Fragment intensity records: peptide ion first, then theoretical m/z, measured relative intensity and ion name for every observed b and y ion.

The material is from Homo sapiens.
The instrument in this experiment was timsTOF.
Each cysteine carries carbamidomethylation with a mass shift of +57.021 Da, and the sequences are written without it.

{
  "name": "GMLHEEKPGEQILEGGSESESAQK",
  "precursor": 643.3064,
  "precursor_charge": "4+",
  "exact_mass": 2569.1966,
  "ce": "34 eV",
  "mz": [675.3295, 853.4144, 649.3151, 562.2831, 618.7875, 433.2405, 824.9036, 697.2974, 611.2833, 825.3923, 778.3577, 896.9304, 667.8253, 922.4113, 568.2548, 554.7582, 796.3759, 731.8716, 554.7413, 1108.4753, 796.3929, 439.2122, 1069.4890, 979.4327, 865.3898],
  "abundance": [100, 91, 83, 68, 63, 61, 61, 59, 58, 57, 55, 55, 53, 51, 48, 46, 45, 44, 40, 40, 39, 31, 26, 23, 22],
  "label": ["b12++", "b16++", "y6", "y5", "b11++", "y4", "b15++", "b6", "y12++", "b7", "y7", "b17++", "y13++", "y9", "b5", "b10++", "y15++", "b13++", "y11++", "y11", "b14++", "b4", "b20++", "y10", "y8"]
}

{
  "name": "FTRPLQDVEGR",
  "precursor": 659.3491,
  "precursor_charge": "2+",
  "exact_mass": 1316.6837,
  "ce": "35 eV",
  "mz": [1086.5579, 703.3369, 405.2245, 743.4199, 615.3613, 858.4468, 575.2784, 816.4210, 460.2514, 1143.5793, 957.5153, 913.4738],
  "abundance": [100, 89, 85, 70, 69, 66, 64, 64, 52, 40, 27, 20],
  "label": ["b9", "y6", "b3", "b6", "b5", "b7", "y5", "y7", "y4", "b10", "b8", "y8"]
}

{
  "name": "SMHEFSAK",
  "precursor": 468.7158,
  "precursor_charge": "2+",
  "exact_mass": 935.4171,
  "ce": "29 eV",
  "mz": [356.1387, 718.3519, 305.1819, 581.2930, 452.2504, 790.3188, 485.1813, 849.3923, 719.2817, 632.2497],
  "abundance": [100, 83, 40, 39, 34, 32, 26, 26, 9, 6],
  "label": ["b3", "y6", "y3", "y5", "y4", "b7", "b4", "y7", "b6", "b5"]
}

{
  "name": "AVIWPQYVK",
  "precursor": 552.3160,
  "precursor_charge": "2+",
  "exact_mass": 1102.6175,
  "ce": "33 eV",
  "mz": [634.3559, 537.3031, 820.4352, 409.2445, 470.2762, 933.5193, 284.1969],
  "abundance": [100, 28, 27, 23, 18, 13, 10],
  "label": ["y5", "y4", "y6", "y3", "b4", "y7", "b3"]
}

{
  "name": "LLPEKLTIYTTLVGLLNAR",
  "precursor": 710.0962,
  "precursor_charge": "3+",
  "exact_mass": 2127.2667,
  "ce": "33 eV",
  "mz": [360.1990, 855.5411, 951.5566, 743.4500, 586.3671, 643.3886, 742.4570, 1008.0986, 1172.6925, 1057.6365, 473.2831, 956.5887],
  "abundance": [100, 69, 68, 65, 62, 61, 59, 53, 51, 47, 47, 32],
  "label": ["y3", "y8", "y17++", "b13++", "y5", "y6", "y7", "y18++", "b10", "y10", "y4", "y9"]
}

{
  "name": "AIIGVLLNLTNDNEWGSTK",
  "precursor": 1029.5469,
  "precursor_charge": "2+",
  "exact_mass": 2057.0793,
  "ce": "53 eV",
  "mz": [454.3024, 578.2933, 821.3788, 794.5134, 1264.5804, 298.2125, 335.1925, 355.2340, 567.3865, 392.2140, 1151.4963, 936.4058, 1050.4487, 907.5975, 1378.6233, 680.4705, 1008.6452, 707.3359],
  "abundance": [100, 62, 62, 59, 57, 51, 49, 49, 49, 48, 46, 46, 46, 38, 35, 28, 20, 14],
  "label": ["b5", "y5", "y7", "b8", "y11", "b3", "y3", "b4", "b6", "y4", "y10", "y8", "y9", "b9", "y12", "b7", "b10", "y6"]
}

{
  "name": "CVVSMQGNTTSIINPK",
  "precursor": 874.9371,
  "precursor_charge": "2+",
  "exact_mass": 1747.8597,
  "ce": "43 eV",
  "mz": [1044.5684, 876.3702, 705.3058, 260.1064, 358.2085, 244.1656, 1172.6270, 359.1747, 772.4564, 471.2926, 671.4086, 873.5040, 1390.6995, 1278.5817],
  "abundance": [100, 97, 91, 86, 80, 75, 56, 51, 48, 46, 43, 40, 30, 10],
  "label": ["y10", "b8", "b6", "b2", "y3", "y2", "y11", "b3", "y7", "y4", "y6", "y8", "y13", "b12"]
}

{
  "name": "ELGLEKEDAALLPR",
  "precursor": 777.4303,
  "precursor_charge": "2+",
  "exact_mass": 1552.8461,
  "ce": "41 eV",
  "mz": [542.2820, 755.4410, 1012.5786, 569.3770, 498.3398, 914.4465, 1141.6212, 884.4836, 300.1554, 1056.5208, 640.4141, 1311.7267],
  "abundance": [100, 90, 81, 74, 72, 67, 63, 57, 56, 56, 37, 11],
  "label": ["b5", "y7", "y9", "y5", "y4", "b8", "y10", "y8", "b3", "b10", "y6", "y12"]
}

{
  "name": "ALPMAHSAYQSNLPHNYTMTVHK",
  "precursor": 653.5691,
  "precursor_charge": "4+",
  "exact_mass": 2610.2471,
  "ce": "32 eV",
  "mz": [614.3006, 284.1717, 771.3801, 1064.4906, 916.9410, 835.4094, 1064.5051, 565.7742, 879.4393, 1271.5837, 993.4822, 1130.5411, 1227.5939],
  "abundance": [100, 56, 52, 45, 44, 39, 39, 36, 28, 26, 23, 14, 14],
  "label": ["y10++", "y2", "y13++", "b19++", "y15++", "y14++", "y18++", "y9++", "y7", "b12", "y8", "y9", "y10"]
}

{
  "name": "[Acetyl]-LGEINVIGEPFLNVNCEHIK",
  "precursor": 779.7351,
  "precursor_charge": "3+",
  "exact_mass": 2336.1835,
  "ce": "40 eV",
  "mz": [800.3719, 685.8479, 899.4404, 397.2558, 1013.4833, 637.3215, 686.3290, 835.4219, 1126.5674, 400.6896, 778.8799, 1556.7526, 526.2984, 838.4669, 260.1969, 1273.6357, 569.2930, 668.3614, 507.2453, 941.9777, 1370.6885, 1499.7311, 781.4454, 563.7873],
  "abundance": [100, 98, 54, 52, 51, 39, 38, 26, 25, 20, 19, 19, 18, 17, 16, 16, 15, 15, 14, 14, 13, 11, 8, 7],
  "label": ["y6", "y11++", "y7", "y3", "y8", "y10++", "y5", "y14++", "y9", "y6++", "y13++", "y13", "y4", "b8", "y2", "y10", "b5", "b6", "y8++", "y16++", "y11", "y12", "b7", "y9++"]
}

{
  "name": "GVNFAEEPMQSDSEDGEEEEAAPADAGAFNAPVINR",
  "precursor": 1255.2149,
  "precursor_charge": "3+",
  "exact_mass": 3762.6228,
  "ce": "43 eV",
  "mz": [706.8677, 747.3308, 669.4042, 418.2085, 1001.5527, 1412.7281, 598.3671, 1554.8024],
  "abundance": [100, 69, 67, 57, 42, 27, 24, 22],
  "label": ["y14++", "b7", "y6", "b4", "y9", "y14", "y5", "y16"]
}

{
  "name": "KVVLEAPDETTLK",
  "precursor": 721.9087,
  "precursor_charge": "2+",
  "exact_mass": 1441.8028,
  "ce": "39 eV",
  "mz": [1116.5782, 803.4146, 260.1969, 440.3231, 852.4825, 327.2391, 640.4028, 1215.6467, 591.3348, 361.2445, 1082.5729, 874.4517, 462.2922, 569.3657, 981.5251, 706.3618, 1003.4943, 1314.7151],
  "abundance": [100, 65, 65, 65, 62, 61, 53, 50, 41, 36, 36, 35, 30, 28, 25, 21, 16, 5],
  "label": ["y10", "y7", "y2", "b4", "b8", "b3", "b6", "y11", "y5", "y3", "b10", "y8", "y4", "b5", "b9", "y6", "y9", "y12"]
}

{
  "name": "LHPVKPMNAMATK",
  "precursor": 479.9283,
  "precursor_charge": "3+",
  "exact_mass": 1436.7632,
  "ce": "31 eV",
  "mz": [450.2381, 635.3181, 863.4114, 496.2568, 521.2752, 319.1976, 251.1503, 594.3174, 766.3586, 1090.5747, 991.5063, 348.2030],
  "abundance": [100, 67, 60, 59, 47, 46, 42, 39, 33, 33, 30, 29],
  "label": ["y4", "y6", "y8", "y9++", "y5", "y3", "b2", "y11++", "y7", "y10", "y9", "b3"]
}